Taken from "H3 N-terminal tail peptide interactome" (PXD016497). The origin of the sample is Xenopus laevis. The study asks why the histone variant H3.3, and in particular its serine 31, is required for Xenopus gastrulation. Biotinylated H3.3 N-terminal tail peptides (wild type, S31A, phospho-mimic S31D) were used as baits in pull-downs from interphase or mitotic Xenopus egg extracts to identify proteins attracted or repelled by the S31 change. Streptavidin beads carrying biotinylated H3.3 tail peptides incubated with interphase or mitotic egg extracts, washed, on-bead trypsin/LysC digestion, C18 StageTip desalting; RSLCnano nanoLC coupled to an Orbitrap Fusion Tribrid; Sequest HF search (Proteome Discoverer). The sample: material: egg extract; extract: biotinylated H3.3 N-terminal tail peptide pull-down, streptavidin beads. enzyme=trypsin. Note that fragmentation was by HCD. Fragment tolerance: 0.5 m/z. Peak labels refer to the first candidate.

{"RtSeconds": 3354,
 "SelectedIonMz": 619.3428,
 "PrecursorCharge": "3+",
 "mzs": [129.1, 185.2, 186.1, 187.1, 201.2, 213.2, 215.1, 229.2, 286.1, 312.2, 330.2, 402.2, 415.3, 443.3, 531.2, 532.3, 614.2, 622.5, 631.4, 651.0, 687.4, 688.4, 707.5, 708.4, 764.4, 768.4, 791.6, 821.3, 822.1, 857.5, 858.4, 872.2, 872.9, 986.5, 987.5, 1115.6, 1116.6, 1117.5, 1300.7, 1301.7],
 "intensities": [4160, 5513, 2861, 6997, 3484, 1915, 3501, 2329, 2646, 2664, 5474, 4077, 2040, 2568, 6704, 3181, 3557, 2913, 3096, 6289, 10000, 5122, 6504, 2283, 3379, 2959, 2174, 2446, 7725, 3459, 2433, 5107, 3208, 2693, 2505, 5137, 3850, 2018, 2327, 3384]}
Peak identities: 402.2 -> y3+, 531.2 -> y4+, 687.4 -> y6+, 857.5 -> y8+, 986.5 -> y9+, 1115.6 -> y10+, 622.5 -> y11++, 1300.7 -> y12+, 651.0 -> y12++, 707.5 -> y13++, 764.4 -> y14++, 821.3 -> y15++, 872.2 -> y16++, 215.1 -> b2+, 330.2 -> b3+, 443.3 -> b4+, 614.2 -> b12++, 312.2 -> b3-H2O+, 187.1 -> a2+, 415.3 -> y11+++ or a4+, 532.3 -> y4+ M+1, 688.4 -> y6+ M+1, 858.4 -> y8+ M+1, 1116.6 -> y10+ M+1
Interpretation: ITDIIGKEEGLGVENLR - 50% / LTDIIGKEEGIGVENLR - 50%
Observed mass: 1855.007 Da